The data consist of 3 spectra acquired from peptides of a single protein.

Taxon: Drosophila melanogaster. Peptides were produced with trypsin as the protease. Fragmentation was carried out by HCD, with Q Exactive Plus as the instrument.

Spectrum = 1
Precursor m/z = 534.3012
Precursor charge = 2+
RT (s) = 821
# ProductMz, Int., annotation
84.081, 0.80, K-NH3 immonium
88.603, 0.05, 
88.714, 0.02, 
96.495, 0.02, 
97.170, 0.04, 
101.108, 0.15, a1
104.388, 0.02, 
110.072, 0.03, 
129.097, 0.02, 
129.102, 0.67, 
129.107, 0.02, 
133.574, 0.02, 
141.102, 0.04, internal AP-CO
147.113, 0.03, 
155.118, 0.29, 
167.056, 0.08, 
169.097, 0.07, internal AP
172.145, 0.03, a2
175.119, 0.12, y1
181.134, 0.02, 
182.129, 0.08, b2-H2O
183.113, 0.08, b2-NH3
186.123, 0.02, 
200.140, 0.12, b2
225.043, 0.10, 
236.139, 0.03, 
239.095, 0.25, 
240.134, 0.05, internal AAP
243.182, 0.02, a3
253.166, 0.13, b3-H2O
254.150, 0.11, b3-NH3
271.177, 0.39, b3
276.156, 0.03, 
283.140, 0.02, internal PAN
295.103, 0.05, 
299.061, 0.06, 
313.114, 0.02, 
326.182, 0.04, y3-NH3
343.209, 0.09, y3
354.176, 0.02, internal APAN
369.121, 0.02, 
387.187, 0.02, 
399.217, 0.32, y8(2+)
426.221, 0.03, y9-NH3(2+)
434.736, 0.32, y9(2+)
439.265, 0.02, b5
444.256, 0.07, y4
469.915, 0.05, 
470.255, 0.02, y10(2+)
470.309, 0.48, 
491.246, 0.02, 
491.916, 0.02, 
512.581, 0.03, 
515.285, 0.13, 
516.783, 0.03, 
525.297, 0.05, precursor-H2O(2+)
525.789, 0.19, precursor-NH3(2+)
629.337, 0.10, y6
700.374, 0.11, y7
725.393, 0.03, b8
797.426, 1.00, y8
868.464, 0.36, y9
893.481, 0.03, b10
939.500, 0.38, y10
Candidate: KAAPANATPAR - very strong, 99%

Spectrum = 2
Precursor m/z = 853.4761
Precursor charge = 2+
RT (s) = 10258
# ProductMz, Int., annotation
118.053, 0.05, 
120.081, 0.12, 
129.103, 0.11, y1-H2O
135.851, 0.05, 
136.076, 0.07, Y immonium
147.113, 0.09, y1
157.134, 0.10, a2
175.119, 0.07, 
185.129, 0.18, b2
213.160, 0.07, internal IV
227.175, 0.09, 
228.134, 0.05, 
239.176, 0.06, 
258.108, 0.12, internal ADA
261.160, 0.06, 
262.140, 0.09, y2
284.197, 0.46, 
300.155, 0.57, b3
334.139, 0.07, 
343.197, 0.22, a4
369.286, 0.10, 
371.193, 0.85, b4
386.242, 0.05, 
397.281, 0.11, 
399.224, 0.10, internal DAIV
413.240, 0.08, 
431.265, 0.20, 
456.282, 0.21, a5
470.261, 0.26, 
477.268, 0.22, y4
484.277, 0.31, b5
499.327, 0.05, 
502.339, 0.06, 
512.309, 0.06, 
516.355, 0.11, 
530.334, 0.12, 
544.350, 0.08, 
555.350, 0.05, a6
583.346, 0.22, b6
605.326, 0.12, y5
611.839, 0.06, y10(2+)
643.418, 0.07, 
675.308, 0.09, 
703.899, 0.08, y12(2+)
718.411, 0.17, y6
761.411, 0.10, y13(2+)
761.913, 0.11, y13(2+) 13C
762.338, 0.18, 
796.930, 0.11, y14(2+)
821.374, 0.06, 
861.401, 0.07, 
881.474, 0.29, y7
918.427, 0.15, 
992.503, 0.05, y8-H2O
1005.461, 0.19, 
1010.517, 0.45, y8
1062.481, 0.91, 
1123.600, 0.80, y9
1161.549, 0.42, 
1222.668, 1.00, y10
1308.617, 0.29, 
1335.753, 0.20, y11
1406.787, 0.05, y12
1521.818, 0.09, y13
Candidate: IADAIVLEYLQSKDK - very strong, 99%
Likely also present: LGLLFVGSGVSGGEEGAR/2 at m/z 852.95, with y1 175.119, b3 284.197, b4 397.281, b5 544.350, b6 643.418, y7 675.308, y8 762.338, y9 861.401, y10 918.427, y11 1005.461, y12 1062.481, y13 1161.549, y14 1308.617

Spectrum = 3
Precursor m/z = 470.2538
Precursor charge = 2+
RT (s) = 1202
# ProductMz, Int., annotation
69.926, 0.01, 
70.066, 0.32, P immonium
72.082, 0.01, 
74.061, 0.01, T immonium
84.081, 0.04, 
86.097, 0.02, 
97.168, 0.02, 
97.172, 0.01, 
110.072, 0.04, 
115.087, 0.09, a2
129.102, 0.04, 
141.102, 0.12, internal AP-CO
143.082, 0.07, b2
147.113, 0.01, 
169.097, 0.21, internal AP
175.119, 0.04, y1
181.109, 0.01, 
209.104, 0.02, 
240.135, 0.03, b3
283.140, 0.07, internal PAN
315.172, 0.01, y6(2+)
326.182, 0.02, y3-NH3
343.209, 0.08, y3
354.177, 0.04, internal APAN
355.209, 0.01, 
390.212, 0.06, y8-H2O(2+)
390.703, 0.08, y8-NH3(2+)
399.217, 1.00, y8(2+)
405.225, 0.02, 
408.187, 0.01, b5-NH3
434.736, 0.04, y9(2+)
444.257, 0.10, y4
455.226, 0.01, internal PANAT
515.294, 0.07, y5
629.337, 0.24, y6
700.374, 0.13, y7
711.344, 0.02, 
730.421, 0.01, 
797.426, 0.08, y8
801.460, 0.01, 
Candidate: AAPANATPAR - very strong, 99%

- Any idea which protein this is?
  Nopp140, isoform E (Nopp140, M9PFZ1).

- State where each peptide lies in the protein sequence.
  IADAIVLEYLQSKDK (7-21), KAAPANATPAR (364-374), AAPANATPAR (365-374).

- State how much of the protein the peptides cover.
  Coverage by residue: 26 of 773 (3%).